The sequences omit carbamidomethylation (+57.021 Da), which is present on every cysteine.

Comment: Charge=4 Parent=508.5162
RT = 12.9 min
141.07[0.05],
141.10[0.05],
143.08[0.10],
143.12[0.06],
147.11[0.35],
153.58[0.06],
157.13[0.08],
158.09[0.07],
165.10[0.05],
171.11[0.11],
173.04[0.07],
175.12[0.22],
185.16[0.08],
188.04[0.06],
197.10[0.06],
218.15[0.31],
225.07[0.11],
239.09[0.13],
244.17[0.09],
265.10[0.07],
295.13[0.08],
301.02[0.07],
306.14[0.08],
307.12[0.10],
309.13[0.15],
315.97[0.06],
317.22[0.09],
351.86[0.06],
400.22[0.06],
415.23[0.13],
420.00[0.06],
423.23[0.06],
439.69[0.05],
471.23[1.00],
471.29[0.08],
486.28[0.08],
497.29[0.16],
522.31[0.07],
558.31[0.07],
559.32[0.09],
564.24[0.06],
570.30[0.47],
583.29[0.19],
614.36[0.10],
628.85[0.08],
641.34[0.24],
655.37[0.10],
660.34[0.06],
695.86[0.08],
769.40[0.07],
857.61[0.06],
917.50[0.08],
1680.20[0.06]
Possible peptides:
* RQADVAAGM(ox)ATRLDGGQVAK (almost certain, 99%)
Elemental formula: C82H143N29O29S
Error: +1.5 ppm
Explained intensity: 48%
Cleavages seen: 10 of 19
Source protein: Lipoprotein (NITMOv2_1444, A0A0K2GA76)
Location: 133-152
Protein's organism: Nitrospira moscoviensis
Neutral mass: 2030.036 Da
Order taken from the database: R1-D4, A10-D14, G15-Q17
Ion assignments: 471.23 b4, 570.30 b5, 147.11 y1, 218.15 y2, 641.34 b6, 171.11 VA internal, 143.08 AA internal, 317.22 y3, 559.32 y6, 695.86 y14(2+), 769.40 b8, 558.31 y11(2+), 660.34 y13(2+), 143.12 VA-CO internal

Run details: Derived from Nitrospira moscoviensis. Sample conditions: strain: M-1; genome: NZ_CP011801.1; material: cells; medium: NOB mineral salts medium with nitrite; setting: membrane bioreactor, steady state; extract: membrane protein fraction (DDM solubilised). Cleaved with trypsin. Source instrument: Q Exactive.